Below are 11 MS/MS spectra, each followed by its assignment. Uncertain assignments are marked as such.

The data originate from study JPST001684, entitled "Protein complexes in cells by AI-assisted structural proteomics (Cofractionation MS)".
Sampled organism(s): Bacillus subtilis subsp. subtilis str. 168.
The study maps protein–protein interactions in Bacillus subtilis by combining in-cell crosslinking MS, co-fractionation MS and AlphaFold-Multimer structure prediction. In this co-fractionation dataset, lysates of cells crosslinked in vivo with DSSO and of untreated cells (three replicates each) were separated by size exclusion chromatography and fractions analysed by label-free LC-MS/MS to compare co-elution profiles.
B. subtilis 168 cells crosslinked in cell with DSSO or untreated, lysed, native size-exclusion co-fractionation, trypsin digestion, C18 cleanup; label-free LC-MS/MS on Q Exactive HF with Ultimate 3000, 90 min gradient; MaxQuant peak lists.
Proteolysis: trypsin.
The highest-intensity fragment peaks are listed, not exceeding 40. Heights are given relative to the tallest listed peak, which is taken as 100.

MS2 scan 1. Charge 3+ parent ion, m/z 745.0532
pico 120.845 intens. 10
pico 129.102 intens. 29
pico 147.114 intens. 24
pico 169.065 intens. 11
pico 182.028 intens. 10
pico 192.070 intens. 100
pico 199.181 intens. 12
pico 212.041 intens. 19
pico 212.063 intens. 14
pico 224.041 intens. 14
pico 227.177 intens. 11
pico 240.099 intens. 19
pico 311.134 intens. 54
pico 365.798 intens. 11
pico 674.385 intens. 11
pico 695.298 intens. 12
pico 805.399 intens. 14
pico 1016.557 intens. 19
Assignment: (pyro)-QQALSLHNENVEEKIEQLK
Reliability: probable, 90%
PTMs: cyclisation to pyroglutamate on the N-terminus
Theoretical neutral mass: 2232.1386 Da
Cleavages seen: 5 of 18
Explained peaks: 129.102 -> y1-18; 147.114 -> y1; 240.099 -> b2; 311.134 -> b3; 805.399 -> y13^2+; 1016.557 -> y8

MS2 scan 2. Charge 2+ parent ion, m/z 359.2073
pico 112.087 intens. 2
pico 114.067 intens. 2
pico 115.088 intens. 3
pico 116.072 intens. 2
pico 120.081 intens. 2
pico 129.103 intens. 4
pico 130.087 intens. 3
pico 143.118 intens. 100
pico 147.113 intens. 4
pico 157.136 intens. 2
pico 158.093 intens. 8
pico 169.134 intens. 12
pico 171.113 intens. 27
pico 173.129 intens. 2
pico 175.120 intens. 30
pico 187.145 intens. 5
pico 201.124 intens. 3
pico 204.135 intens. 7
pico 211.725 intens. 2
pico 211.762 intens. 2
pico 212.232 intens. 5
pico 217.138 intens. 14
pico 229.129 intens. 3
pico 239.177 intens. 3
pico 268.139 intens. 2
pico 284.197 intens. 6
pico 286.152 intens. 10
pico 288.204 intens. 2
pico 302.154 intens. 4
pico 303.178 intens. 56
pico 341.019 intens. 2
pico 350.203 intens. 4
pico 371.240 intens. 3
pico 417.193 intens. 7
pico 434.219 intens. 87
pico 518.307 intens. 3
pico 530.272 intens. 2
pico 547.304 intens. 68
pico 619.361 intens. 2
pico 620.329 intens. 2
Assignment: GLLMGAR
Reliability: favoured, 65%
Explained peaks: 112.087 -> immonium R-17; 143.118 -> a2; 158.093 -> y1-17; 171.113 -> b2; 175.120 -> y1; 229.129 -> y2-17; 284.197 -> b3; 286.152 -> y3-17; 302.154 -> internal LMG; 303.178 -> y3; 350.203 -> p-18^2+; 417.193 -> y4-17; 434.219 -> y4; 530.272 -> y5-17; 547.304 -> y5

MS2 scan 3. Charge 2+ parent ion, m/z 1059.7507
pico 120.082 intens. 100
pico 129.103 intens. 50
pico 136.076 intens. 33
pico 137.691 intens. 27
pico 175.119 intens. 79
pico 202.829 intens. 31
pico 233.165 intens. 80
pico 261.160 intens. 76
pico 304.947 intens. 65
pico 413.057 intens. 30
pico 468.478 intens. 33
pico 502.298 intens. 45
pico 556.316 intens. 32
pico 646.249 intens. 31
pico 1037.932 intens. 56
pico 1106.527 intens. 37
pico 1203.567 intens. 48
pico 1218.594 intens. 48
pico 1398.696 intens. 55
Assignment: not identified

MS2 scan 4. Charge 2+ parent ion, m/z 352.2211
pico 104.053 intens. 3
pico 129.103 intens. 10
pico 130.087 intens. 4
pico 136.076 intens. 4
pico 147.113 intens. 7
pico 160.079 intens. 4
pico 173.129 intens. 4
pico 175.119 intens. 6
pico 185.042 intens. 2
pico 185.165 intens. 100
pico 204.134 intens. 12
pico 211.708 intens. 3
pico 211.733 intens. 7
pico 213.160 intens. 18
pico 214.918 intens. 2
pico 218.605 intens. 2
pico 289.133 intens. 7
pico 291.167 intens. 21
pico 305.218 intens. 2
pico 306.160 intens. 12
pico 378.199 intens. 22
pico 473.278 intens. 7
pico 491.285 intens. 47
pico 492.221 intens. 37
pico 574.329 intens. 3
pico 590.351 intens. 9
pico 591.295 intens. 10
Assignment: LVLSSGK
Reliability: probable, 90%
Lower-ranked matches: LVISSGK (outside chance, 5%)
Leucine and isoleucine cannot be told apart here.
PTMs: none
Theoretical neutral mass: 702.4276 Da
Cleavages seen: 6 of 6
Explained peaks under the best match: 129.103 -> y1-18; 130.087 -> y1-17; 147.113 -> y1; 185.165 -> a2; 204.134 -> y2; 213.160 -> b2; 291.167 -> y3; 378.199 -> y4; 473.278 -> y5-18; 491.285 -> y5; 590.351 -> y6

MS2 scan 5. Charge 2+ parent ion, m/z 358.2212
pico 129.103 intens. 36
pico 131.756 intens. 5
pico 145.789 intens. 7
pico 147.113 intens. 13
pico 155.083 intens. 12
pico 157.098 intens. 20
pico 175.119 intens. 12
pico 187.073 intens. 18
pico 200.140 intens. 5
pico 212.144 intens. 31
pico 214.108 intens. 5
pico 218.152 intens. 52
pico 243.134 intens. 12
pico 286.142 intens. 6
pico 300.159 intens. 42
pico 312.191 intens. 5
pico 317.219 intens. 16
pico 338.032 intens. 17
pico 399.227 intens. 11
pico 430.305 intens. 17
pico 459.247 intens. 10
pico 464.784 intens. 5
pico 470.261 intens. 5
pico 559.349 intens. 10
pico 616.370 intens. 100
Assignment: VGELVAK
Reliability: secure, 99%
PTMs: none
Theoretical neutral mass: 714.4276 Da
Cleavages seen: 6 of 6
Explained peaks: 129.103 -> a2; 147.113 -> y1; 157.098 -> b2; 187.073 -> internal GE; 200.140 -> y2-18; 218.152 -> y2; 243.134 -> internal EL; 286.142 -> b3; 300.159 -> internal GEL; 317.219 -> y3; 399.227 -> b4; 430.305 -> y4; 559.349 -> y5; 616.370 -> y6

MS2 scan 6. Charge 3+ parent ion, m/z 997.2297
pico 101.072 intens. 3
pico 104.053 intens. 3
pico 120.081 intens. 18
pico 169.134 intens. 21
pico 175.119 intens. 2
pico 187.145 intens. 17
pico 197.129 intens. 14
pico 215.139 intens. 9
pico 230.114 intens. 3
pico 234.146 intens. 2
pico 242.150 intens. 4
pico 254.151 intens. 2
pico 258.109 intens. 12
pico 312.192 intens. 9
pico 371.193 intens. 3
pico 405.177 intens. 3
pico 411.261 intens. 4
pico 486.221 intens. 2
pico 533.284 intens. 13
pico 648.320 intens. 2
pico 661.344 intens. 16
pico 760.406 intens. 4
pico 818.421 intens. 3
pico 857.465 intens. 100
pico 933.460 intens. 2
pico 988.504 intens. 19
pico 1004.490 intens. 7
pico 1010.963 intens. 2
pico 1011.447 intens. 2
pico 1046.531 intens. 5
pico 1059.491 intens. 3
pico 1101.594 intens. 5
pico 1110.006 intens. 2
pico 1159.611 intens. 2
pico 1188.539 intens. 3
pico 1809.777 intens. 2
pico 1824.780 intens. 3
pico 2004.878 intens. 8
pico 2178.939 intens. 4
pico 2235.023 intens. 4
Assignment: no reliable match

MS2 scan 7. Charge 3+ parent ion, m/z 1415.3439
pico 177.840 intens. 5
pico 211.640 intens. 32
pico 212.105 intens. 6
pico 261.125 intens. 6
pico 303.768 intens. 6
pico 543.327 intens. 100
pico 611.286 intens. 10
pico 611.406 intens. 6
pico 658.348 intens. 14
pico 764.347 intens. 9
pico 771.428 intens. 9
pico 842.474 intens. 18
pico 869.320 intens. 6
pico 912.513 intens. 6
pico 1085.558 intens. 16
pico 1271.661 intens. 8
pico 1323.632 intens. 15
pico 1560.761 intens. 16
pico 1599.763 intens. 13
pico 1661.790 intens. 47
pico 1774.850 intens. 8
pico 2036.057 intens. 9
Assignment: SDVKNDNTGDIVNGGLPNGVENPYITSSDWGWAIDPTGLR
Reliability: probable, 85%
PTMs: none
Theoretical neutral mass: 4243.0094 Da
Cleavages seen: 10 of 39
Explained peaks: 212.105 -> internal PN; 261.125 -> internal PY; 543.327 -> y5; 658.348 -> y6; 771.428 -> y7; 842.474 -> y8; 1085.558 -> y10; 1271.661 -> y11; 1560.761 -> y14; 1599.763 -> b16; 1661.790 -> y15; 1774.850 -> y16

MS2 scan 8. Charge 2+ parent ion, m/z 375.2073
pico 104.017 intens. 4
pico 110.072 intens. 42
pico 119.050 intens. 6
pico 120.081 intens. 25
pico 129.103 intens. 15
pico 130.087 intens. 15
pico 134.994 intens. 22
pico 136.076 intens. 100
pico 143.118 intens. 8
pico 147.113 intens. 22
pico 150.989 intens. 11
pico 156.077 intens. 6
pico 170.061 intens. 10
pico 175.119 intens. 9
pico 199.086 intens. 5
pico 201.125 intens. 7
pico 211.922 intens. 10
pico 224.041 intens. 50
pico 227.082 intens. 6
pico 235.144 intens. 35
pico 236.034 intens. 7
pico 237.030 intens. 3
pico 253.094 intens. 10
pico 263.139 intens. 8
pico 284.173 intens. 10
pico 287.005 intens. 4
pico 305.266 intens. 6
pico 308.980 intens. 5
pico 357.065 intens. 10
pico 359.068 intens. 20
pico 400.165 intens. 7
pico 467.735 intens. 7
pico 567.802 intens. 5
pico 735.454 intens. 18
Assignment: no confident match

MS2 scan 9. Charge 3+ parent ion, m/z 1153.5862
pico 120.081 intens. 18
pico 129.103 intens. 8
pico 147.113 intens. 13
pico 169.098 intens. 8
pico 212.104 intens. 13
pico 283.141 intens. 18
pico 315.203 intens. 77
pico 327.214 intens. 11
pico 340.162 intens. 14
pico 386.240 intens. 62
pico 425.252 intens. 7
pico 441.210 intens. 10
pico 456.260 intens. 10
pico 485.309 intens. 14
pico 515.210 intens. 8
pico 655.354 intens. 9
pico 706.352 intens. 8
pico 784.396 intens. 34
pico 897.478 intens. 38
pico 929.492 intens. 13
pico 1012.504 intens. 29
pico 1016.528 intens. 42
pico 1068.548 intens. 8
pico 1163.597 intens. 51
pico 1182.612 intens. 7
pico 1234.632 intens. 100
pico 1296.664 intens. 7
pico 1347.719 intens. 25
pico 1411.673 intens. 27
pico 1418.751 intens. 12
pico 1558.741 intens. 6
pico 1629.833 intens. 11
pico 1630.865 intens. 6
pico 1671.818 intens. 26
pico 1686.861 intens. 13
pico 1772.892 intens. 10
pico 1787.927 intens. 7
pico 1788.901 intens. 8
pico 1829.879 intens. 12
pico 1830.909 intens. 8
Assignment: not identified

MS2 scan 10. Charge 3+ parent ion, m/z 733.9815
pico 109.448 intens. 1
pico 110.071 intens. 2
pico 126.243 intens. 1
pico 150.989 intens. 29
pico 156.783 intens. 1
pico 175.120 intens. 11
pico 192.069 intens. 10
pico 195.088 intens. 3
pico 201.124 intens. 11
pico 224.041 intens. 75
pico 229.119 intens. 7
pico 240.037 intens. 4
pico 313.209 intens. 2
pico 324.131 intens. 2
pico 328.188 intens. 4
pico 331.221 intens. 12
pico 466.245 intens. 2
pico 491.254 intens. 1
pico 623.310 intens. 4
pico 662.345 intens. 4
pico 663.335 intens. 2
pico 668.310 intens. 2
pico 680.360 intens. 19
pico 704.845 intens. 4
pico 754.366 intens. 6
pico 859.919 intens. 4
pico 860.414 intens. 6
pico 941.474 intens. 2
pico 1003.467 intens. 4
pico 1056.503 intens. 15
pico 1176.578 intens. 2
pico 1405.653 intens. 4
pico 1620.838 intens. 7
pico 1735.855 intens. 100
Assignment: no peptide assigned

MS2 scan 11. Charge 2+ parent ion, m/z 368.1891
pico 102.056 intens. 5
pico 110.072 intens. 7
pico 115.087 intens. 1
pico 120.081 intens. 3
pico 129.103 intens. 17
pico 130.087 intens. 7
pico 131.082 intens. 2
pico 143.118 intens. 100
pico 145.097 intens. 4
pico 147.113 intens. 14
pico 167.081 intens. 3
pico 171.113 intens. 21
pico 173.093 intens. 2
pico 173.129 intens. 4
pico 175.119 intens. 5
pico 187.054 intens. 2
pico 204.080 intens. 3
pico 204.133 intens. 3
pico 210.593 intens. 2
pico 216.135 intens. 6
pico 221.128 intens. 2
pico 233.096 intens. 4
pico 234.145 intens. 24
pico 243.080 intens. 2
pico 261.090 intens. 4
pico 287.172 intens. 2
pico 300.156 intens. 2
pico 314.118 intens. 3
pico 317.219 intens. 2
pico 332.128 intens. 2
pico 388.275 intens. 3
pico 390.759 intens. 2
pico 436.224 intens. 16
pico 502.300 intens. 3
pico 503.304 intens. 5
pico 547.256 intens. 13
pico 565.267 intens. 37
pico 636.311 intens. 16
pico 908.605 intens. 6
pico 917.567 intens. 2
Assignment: GLEMASK
Reliability: uncertain, 50%
Explained peaks: 102.056 -> immonium E; 129.103 -> y1-18; 130.087 -> y1-17; 143.118 -> a2; 147.113 -> y1; 171.113 -> b2; 216.135 -> y2-18; 233.096 -> internal EM-28; 234.145 -> y2; 243.080 -> internal EM-18; 261.090 -> internal EM; 287.172 -> y3-18; 300.156 -> b3; 314.118 -> internal EMA-18; 332.128 -> internal EMA; 436.224 -> y4; 547.256 -> y5-18; 565.267 -> y5